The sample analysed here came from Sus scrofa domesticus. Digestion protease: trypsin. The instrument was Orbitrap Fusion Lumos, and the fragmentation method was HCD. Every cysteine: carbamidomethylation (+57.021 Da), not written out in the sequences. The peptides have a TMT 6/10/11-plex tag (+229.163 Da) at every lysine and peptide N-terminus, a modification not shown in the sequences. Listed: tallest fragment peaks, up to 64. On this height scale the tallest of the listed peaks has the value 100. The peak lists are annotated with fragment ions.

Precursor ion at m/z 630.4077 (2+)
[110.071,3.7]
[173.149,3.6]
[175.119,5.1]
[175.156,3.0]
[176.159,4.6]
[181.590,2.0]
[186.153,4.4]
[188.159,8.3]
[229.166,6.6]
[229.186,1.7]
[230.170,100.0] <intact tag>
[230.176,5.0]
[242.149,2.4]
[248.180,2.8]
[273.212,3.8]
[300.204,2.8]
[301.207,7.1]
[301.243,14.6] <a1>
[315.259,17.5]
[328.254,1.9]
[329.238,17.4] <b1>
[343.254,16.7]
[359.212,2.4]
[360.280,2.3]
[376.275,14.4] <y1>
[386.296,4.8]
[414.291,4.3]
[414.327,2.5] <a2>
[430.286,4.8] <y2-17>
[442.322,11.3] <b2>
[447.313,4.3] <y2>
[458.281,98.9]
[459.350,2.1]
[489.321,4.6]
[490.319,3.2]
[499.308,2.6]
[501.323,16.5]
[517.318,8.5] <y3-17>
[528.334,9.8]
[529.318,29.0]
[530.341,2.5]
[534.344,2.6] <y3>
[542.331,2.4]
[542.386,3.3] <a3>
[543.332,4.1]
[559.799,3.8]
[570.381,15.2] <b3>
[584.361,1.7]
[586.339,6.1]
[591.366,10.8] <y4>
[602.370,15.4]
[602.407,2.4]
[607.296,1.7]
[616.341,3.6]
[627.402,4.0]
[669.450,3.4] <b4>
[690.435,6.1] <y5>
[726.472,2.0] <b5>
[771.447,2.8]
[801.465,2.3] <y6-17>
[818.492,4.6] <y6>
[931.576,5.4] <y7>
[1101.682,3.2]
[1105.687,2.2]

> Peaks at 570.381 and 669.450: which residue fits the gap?
The separation is 99.069, consistent with valine (V) at residue mass 99.068.

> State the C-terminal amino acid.
That is lysine (K).

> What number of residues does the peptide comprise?
A total of 8 residues.

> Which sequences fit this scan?
VLQVGSAK (confidence 0.99)

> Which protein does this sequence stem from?
Tryptophan--tRNA ligase, mitochondrial (A0A8D1B0W4), residues 360 to 367; it is shared, with other genes numbering 11.

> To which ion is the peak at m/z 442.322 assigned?
m/z 442.322 represents b2, namely the first 2 residues (VL), charge 1+.

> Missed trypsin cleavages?
Zero missed sites.

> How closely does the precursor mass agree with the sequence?
By calculation the m/z is 630.4080, which means an error of -0.5 ppm.